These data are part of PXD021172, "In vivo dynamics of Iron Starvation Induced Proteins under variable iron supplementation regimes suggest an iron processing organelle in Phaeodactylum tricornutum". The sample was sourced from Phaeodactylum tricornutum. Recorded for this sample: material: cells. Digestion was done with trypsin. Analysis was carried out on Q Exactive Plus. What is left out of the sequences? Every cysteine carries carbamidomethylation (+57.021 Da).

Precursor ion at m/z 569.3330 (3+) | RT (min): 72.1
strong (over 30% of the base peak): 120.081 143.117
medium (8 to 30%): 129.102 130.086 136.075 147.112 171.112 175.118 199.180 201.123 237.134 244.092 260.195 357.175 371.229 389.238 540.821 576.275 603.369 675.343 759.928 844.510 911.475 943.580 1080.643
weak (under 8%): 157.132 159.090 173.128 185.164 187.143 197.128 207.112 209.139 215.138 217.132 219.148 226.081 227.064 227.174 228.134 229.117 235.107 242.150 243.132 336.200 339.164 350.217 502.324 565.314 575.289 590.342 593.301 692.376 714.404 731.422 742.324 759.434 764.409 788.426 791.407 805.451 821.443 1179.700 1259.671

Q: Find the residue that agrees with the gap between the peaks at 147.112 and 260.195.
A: Observed difference: 113.083. Matching residue: leucine or isoleucine (L/I). Residue mass: 113.084.

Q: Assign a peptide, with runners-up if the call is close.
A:
1. AVQDIVHVLQTIELK (0.99)

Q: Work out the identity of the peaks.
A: y1-H2O at 129.102; y1-NH3 at 130.086; a2 at 143.117; y1 at 147.112; b2 at 171.112; TI-CO internal at 187.143; TI-H2O internal at 197.128; DI-CO internal at 201.123; VH-CO internal at 209.139; TI internal at 215.138; VQ internal at 228.134; DI internal at 229.117; VH internal at 237.134; LQ internal at 242.150; IE internal at 243.132; QD internal at 244.092; y2 at 260.195; VHV internal at 336.200; IVH internal at 350.217; QDI internal at 357.175; y3-H2O at 371.229; y3 at 389.238; y4 at 502.324; y9 2+ at 540.821; y5 at 603.369; y6-NH3 at 714.404; y6 at 731.422; y13-H2O 2+ at 759.434; y13-NH3 2+ at 759.928; y7 at 844.510; y8 at 943.580; y9 at 1080.643; y10 at 1179.700